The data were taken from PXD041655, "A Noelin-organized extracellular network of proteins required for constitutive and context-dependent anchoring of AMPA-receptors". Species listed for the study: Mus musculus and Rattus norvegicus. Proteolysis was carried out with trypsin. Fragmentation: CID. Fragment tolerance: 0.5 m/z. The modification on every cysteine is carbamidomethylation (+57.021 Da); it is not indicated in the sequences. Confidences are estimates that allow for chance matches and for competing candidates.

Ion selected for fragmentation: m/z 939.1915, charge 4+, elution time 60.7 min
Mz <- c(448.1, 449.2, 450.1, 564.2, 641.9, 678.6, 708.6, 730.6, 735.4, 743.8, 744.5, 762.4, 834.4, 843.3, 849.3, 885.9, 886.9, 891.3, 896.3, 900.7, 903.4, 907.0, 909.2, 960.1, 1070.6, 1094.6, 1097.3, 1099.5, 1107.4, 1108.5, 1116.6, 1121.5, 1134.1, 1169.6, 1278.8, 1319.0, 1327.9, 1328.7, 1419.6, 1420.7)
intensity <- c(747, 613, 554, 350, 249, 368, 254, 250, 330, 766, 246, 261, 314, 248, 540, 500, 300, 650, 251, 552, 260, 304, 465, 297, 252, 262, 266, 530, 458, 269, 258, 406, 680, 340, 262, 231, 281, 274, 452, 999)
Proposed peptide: LSAASGGTLDRSTGVLPTNPEESWQVYSSAQDSEGR at M+1 (55%); alternatively LSAASGGTLDRSTGVLPTN(deam)PEESWQVYSSAQDSEGR (20%)
A deamidated peptide is hard to tell from a heavier isotope of the unmodified one.
Fragment assignments under the best match: 448.1 is y4, 762.4 is y7, 849.3 is y8, 1099.5 is y10, 1134.1 is y20^2, 1070.6 is y29^3, 1116.6 is b12, 743.8 is b16^2, 843.3 is b18^2, 1121.5 is b23^2, 1327.9 is b26^2